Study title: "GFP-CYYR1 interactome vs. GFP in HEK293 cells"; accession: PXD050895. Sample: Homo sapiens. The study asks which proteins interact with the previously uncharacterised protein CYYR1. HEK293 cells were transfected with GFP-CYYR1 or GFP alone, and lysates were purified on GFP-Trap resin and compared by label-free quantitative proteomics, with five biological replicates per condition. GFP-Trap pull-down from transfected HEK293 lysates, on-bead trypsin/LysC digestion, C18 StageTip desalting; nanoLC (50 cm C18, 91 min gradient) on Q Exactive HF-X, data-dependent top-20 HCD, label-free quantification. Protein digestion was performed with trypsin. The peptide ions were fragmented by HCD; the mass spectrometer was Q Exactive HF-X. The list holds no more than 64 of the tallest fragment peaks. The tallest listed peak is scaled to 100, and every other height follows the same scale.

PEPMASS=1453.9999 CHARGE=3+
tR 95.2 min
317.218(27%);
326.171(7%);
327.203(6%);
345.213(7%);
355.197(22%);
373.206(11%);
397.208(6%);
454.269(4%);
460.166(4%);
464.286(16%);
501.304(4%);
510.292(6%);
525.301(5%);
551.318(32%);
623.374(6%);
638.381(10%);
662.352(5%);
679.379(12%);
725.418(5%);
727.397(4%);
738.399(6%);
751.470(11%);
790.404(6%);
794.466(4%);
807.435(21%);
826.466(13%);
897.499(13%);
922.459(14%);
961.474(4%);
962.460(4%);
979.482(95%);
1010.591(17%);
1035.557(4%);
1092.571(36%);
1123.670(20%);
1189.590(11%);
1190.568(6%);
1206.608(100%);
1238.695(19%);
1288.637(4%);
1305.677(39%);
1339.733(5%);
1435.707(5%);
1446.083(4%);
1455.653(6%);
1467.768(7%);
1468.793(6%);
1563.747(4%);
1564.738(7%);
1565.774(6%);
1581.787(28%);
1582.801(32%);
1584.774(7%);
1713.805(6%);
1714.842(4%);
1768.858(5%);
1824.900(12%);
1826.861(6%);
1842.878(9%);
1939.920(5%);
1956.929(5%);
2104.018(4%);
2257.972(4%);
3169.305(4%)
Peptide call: TASIKPEVALLDTQDM[+15.9949]ENMSDDDGWEFVNLGDQQSFGIK
Est. probability: 55%
Close rivals: TASIKPEVALLDTQDMENM[+15.9949]SDDDGWEFVNLGDQQSFGIK (confidence 45%)
These differ only in where the modification sits.
Species: Homo sapiens
Neutral mass: 4358.978 Da
Fragment matches (first sequence):
317.22 → y3
464.29 → y4
551.32 → y5
679.38 → y6
807.44 → y7
922.46 → y8
979.48 → y9
1092.57 → y10
1206.61 → y11
1305.68 → y12
1581.79 → y14
1824.90 → y16
1939.92 → y17
373.21 → b4
501.30 → b5
727.40 → b7
826.47 → b8
897.50 → b9
1010.59 → b10
1123.67 → b11
1238.70 → b12
1339.73 → b13
2104.02 → b19
662.35 → y6-NH3
790.40 → y7-NH3
961.47 → y9-H2O
962.46 → y9-NH3
1189.59 → y11-NH3
1288.64 → y12-NH3
1435.71 → y13-NH3
355.20 → b4-H2O
345.21 → a4
326.17 → int(PEV)
327.20 → int(VNL)
397.21 → int(PEVA)
454.27 → int(KPEV)
460.17 → int(DTQD)
510.29 → int(PEVAL)
623.37 → int(PEVALL)
1582.80 → y14 M+1